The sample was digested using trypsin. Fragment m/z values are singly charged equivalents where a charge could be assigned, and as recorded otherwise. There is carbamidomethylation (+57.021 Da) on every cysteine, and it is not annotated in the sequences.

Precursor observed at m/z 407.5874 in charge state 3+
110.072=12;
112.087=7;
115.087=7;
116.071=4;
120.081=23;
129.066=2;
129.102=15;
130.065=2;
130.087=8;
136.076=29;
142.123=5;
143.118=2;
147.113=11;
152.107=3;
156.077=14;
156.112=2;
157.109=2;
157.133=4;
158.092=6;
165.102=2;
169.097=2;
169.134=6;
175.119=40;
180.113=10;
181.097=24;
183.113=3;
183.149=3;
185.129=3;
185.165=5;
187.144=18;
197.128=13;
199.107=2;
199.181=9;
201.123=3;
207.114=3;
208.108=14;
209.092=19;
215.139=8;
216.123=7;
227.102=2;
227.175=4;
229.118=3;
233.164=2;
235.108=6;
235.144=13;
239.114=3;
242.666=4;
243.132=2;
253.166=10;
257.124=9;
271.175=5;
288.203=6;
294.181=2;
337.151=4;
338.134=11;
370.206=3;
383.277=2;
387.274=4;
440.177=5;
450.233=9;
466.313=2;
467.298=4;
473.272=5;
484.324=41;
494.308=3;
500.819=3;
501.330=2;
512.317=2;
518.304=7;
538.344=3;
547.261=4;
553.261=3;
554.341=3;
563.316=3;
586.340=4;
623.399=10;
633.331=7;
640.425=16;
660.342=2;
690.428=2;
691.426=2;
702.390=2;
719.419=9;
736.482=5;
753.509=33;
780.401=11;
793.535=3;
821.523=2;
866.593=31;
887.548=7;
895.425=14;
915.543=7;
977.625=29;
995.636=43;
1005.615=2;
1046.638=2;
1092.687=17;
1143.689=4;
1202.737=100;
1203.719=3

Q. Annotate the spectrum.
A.
112.09	R-NH3 immonium
157.11	y(1)-H2O
158.09	y(1)-NH3
169.13	internal PV-CO
175.12	y(1)
197.13	internal PV
199.11	internal PE-CO
199.18	internal LL-CO
208.11	b(2)-H2O
209.09	b(2)-NH3
215.14	internal EL-CO
227.10	internal PE
227.18	internal LL
242.67	y(4) 2+
243.13	internal EL
271.18	y(2)-NH3
288.20	y(2)
337.15	b(3)-H2O
338.13	b(3)-NH3
383.28	internal LLR
387.27	y(3)
450.23	b(4)-H2O
466.31	y(4)-H2O
467.30	y(4)-NH3
484.32	y(4)
512.32	internal ELLR
563.32	b(5)-H2O
623.40	y(5)-NH3
640.43	y(5)
719.42	b(6)-H2O
736.48	y(6)-NH3
753.51	y(6)
866.59	y(7)
915.54	b(8)-H2O
977.63	y(8)-H2O
995.64	y(8)
1046.64	b(9)
1092.69	y(9)

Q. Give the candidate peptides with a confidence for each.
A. QPELLRPVIR [99%]

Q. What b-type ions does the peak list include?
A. b9.

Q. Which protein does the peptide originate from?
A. DNA 3'-5' helicase (SFRICE_000873, A0A2H1VNZ1, Spodoptera frugiperda), residues 509 to 518; the same sequence is also encoded elsewhere (other genes: 1).